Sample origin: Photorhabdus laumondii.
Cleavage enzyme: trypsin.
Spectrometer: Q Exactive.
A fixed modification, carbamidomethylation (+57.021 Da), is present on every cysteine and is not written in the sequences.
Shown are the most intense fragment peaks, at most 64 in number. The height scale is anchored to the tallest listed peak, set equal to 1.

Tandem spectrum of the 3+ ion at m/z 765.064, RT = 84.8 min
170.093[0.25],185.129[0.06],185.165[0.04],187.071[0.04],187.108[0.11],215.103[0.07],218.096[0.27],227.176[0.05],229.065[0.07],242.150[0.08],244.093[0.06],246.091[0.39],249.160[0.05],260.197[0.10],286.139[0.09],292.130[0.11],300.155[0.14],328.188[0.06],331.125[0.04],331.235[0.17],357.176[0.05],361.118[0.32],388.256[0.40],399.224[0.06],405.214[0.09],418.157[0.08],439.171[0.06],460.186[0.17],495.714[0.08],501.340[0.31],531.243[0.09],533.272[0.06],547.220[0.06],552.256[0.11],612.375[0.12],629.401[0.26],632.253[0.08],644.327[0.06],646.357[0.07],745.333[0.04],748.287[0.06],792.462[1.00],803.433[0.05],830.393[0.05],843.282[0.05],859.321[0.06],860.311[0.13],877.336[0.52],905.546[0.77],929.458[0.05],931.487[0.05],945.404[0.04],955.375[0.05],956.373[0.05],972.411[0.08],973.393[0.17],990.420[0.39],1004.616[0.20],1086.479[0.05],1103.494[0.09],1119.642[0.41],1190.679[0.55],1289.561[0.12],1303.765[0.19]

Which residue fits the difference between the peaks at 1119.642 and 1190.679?
Observed 71.037, residue mass 71.037, matched to alanine (A).

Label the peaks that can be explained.
m/z 260.197: y2 +LK
m/z 331.235: y3 +A
m/z 388.256: y4 +G
m/z 501.340: y5 +I
m/z 629.401: y6 +Q
m/z 792.462: y7 +Y
m/z 905.546: y8 +I
m/z 1004.616: y9 +V
m/z 1119.642: y10 +D
m/z 1190.679: y11 +A
m/z 1303.765: y12 +I
m/z 246.091: b2 +NM
m/z 361.118: b3 +D
m/z 460.186: b4 +V
m/z 547.220: b5 +S
m/z 748.287: b7 +SN
m/z 877.336: b8 +E
m/z 990.420: b9 +L
m/z 1103.494: b10 +I
m/z 1289.561: b12 +AD
m/z 612.375: y6-NH3
m/z 229.065: b2-NH3
m/z 859.321: b8-H2O
m/z 860.311: b8-NH3
m/z 972.411: b9-H2O
m/z 973.393: b9-NH3
m/z 1086.479: b10-NH3
m/z 218.096: a2
m/z 185.129: internal IA
m/z 187.071: internal AD
m/z 187.108: internal VS
m/z 215.103: internal DV
m/z 227.176: internal LI
m/z 242.150: internal QI
m/z 244.093: internal NE
m/z 286.139: internal ADV
m/z 292.130: internal YQ
m/z 300.155: internal IAD
m/z 328.188: internal DVI
m/z 331.125: internal SNE
m/z 357.176: internal NEL
m/z 399.224: internal IADV
m/z 405.214: internal IYQ
m/z 418.157: internal SSNE

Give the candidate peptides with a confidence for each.
1. NMDVSSNELIADVIYQIGALK [very high]

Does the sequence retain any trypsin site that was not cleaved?
No missed sites.